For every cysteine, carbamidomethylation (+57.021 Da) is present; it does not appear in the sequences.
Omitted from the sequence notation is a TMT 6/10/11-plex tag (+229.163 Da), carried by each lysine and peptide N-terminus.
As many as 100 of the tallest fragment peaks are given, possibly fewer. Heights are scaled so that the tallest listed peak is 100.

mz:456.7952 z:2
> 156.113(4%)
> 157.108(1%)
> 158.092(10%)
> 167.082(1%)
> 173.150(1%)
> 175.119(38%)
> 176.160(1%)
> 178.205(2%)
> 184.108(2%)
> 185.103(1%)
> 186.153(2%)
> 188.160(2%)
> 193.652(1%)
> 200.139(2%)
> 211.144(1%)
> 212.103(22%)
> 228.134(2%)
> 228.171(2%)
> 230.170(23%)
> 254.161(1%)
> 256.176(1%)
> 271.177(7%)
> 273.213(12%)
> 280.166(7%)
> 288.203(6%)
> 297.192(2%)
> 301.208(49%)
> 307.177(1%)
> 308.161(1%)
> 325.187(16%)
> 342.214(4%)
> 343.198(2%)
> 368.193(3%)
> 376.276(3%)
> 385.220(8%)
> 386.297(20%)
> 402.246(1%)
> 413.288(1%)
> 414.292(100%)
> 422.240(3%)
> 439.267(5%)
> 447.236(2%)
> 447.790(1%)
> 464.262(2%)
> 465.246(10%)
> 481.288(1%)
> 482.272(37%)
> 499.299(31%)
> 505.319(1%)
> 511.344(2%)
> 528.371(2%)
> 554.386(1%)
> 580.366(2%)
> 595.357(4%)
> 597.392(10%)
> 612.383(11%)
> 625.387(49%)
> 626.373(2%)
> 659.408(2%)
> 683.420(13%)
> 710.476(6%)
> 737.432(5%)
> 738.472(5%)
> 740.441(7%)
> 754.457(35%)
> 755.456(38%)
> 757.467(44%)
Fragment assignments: 175.119 (y1), 288.203 (y2), 402.246 (y4), 499.299 (y5), 612.383 (y6), 301.208 (b1), 414.292 (b2), 511.344 (b3), 625.387 (b5), 738.472 (b6), 157.108 (y1-H2O), 158.092 (y1-NH3), 271.177 (y2-NH3), 385.220 (y4-NH3), 482.272 (y5-NH3), 595.357 (y6-NH3), 273.213 (a1), 386.297 (a2), 597.392 (a5), 710.476 (a6), 447.790 (precursor-H2O 2+), 211.144 (int(LP)), 212.103 (int(PGG)), 228.134 (int(GGL)), 325.187 (int(LPGG)), 230.170 (cleaved tag)
Likeliest peptide: ALPGGLR
Confidence in the match: possible
Neutral mass: 911.576 Da

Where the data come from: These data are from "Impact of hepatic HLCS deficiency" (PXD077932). The material is from Mus musculus. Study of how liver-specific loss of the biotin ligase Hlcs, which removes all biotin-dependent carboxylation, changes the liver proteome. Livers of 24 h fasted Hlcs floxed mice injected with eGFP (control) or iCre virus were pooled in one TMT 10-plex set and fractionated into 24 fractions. Experimental condition: run type: fraction series; material: liver; genotype: Hlcs floxed; time: 24 h fasted; tmt mix: eGFP-injected control and iCre-injected Hlcs liver knockout; fraction: 3. Proteins were subjected to digestion with trypsin. Instrument: Orbitrap Fusion Lumos; fragmentation: HCD.